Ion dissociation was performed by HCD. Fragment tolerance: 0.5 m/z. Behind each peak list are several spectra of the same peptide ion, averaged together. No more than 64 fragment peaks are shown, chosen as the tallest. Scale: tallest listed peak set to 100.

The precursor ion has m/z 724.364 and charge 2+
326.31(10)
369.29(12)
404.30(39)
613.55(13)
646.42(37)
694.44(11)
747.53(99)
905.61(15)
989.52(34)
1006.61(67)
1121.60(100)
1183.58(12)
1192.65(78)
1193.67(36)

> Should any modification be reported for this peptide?
No reportable modification.

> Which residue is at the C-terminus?
That is arginine (R).

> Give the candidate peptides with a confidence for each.
* VGVADQMTELTQR (99%)

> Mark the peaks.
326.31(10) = n/a
369.29(12) = n/a
404.30(39) = y3
613.55(13) = n/a
646.42(37) = y5
694.44(11) = n/a
747.53(99) = y6
905.61(15) = n/a
989.52(34) = y8-NH3
1006.61(67) = y8
1121.60(100) = y9
1183.58(12) = n/a
1192.65(78) = y10
1193.67(36) = y10 M+1

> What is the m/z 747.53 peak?
The peak at m/z 747.53 is y6: the last 6 residues (TELTQR), charge 1+.